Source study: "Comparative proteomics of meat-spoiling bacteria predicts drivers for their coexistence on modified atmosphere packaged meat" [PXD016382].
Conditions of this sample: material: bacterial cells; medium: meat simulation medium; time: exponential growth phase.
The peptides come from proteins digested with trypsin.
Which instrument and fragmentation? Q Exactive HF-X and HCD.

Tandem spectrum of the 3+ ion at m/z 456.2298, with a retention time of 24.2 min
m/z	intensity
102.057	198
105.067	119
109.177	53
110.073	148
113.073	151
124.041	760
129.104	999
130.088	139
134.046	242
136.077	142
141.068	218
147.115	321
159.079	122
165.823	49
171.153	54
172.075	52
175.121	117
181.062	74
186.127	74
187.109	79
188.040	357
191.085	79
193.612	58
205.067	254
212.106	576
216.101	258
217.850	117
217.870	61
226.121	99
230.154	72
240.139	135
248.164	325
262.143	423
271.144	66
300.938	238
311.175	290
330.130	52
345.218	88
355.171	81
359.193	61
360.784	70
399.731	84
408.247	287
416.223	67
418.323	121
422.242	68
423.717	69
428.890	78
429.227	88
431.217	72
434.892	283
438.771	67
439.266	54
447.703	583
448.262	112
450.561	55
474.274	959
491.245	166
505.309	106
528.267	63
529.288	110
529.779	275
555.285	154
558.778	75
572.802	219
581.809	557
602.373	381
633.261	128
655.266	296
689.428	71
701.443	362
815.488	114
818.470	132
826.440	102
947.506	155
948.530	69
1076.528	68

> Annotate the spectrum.
102.057  Imm-E
129.104  y1-18
130.088  y1-17
141.068  b2-64
147.115  y1
205.067  b2
230.154  y2-18
248.164  y2
345.218  y6^2
359.193  y3-18
434.892  precursor-64^3
505.309  y4
529.288  y9-18^2
529.779  y9-17^2
572.802  y10-18^2
581.809  y10^2
689.428  y6
818.470  y7

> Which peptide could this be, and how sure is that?
GM[Oxidation]SQEEALKETK
Confidence: almost certain

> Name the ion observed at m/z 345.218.
The signal at m/z 345.218 corresponds to y6^2, namely the last 6 residues (ALKETK), charge 2+.